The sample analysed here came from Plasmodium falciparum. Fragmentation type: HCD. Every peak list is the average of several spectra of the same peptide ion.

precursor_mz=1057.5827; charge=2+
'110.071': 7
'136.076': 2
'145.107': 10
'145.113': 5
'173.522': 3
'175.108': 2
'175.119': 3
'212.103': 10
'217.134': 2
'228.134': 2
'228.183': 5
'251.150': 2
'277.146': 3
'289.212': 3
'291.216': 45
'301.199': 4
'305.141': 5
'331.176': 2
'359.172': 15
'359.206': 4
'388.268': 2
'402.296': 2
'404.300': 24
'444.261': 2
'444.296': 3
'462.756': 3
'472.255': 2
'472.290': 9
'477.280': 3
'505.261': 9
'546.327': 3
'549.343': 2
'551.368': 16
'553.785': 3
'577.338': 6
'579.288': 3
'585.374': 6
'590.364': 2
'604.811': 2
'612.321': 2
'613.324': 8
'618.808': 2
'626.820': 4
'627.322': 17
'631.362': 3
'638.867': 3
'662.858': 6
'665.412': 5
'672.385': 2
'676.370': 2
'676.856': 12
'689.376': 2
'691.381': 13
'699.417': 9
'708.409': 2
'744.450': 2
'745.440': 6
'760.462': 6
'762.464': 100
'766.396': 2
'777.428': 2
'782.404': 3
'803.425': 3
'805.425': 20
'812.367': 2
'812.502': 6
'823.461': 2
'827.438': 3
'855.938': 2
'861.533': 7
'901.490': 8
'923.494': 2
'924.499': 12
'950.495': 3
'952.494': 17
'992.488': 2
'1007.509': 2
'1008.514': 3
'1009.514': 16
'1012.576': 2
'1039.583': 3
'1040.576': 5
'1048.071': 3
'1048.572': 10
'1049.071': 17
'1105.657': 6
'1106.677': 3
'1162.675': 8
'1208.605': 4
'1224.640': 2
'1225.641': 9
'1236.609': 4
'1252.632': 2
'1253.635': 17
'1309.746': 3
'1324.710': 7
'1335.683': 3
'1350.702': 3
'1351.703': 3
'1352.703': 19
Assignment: (+144.10)-C(+57.02)K(+144.10)NNFGPFVPNFLK(+144.10)
P(correct): 0.99
Modifications: an iTRAQ 4-plex tag on the N-terminus, carbamidomethylation on C1, an iTRAQ 4-plex tag on K2 and an iTRAQ 4-plex tag on K14
Molecular formula: C91[13C]9H152N23[15N]3O22S
Calculated mass: 2113.1508 Da
Share of listed intensity explained: 70%
Cleavages seen: 13 of 13
Taxon: Plasmodium falciparum
Order not shown by the fragments: none
Identified fragments: [(145.107, "whole tag"), (212.103, "PN internal"), (277.146, "a1"), (291.216, "y1"), (305.141, "b1"), (359.172, "PNF internal"), (404.300, "y2"), (472.255, "PNFL internal"), (549.343, "a2"), (551.368, "y3"), (553.785, "b7 2+"), (577.338, "b2"), (618.808, "b8-NH3 2+"), (627.322, "b8 2+"), (665.412, "y4"), (676.856, "b9 2+"), (691.381, "b3"), (745.440, "y5-NH3"), (762.464, "y5"), (777.428, "a4"), (782.404, "b11 2+"), (805.425, "b4"), (855.938, "b12 2+"), (861.533, "y6"), (924.499, "a5"), (952.494, "b5"), (992.488, "b6-NH3"), (1009.514, "b6"), (1048.572, "precursor-H2O 2+"), (1049.071, "precursor-NH3 2+"), (1105.657, "y8"), (1106.677, "y8 13C"), (1162.675, "y9"), (1225.641, "a8"), (1236.609, "b8-NH3"), (1253.635, "b8"), (1309.746, "y10"), (1324.710, "a9"), (1335.683, "b9-NH3"), (1352.703, "b9")]